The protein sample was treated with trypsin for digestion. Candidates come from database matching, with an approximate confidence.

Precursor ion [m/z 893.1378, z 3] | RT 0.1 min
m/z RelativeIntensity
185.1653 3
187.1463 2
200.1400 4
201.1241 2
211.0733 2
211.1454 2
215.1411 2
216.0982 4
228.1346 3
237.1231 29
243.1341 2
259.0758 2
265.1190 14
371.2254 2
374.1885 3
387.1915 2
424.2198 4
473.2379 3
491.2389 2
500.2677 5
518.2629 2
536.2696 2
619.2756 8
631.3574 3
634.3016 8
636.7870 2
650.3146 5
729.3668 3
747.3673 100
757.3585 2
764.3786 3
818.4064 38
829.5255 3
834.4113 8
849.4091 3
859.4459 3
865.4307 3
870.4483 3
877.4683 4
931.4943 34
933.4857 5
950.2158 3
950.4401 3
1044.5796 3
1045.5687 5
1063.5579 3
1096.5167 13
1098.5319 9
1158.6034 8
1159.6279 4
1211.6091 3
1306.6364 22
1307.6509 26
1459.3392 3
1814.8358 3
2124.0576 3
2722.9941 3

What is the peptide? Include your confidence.
TYIGTLDLWQSAGLNIIAPPEGGYK
Match probability: 99%

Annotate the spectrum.
424.2198: y4+
650.3146: y6+
747.3673: y7+
374.1885: y7++
818.4064: y8+
931.4943: y9+
1044.5796: y10+
265.1190: b2+
536.2696: b5+
764.3786: b7+
877.4683: b8+
1063.5579: b9+
729.3668: y7-H2O+
518.2629: b5-H2O+
237.1231: a2+
187.1463: internal TL-CO
200.1400: internal LN-CO
215.1411: internal TL
216.0982: internal QS
228.1346: internal LN
387.1915: internal GTLD

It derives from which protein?
Vacuolating cytotoxin autotransporter (vacA, Q9LBC8, Helicobacter pylori), residues 308 to 332.

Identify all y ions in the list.
y4, y6, y7, y8, y9 and y10.

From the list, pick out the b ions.
b2, b5, b7, b8 and b9.

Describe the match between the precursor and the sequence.
Calc. m/z 893.1339, error +4.3 ppm.